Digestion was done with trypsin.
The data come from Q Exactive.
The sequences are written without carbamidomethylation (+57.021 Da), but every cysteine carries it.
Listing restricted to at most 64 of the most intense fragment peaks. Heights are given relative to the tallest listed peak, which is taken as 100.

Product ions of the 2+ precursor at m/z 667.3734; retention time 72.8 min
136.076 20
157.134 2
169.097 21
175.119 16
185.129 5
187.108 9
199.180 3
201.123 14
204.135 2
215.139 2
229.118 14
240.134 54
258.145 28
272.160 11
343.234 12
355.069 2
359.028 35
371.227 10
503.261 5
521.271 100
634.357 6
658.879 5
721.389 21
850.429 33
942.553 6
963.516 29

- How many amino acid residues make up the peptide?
  13 residues.

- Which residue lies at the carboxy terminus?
  K, that is, lysine.

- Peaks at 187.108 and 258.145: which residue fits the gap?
  The gap is 71.037, which matches alanine (A), residue mass 71.037.

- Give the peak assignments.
  y2 204.135 | y5 521.271 | y6 634.357 | y7 721.389 | y8 850.429 | y9 963.516 | b2 187.108 | b3 258.145 | b4 371.227 | b2-H2O 169.097 | b3-H2O 240.134 | a4 343.234 | int AL-CO 157.134 | int AL 185.129 | int SL 201.123 | int SAL 272.160 | Y immonium 136.076

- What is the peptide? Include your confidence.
  VSALIESLPGYGK (secure)

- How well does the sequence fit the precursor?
  By calculation the m/z is 667.3717, which means an error of +2.5 ppm.

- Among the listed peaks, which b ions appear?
  b2, b3 and b4.

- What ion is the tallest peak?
  m/z 521.271 is due to y5, that is, the last 5 residues (PGYGK), charge 1+.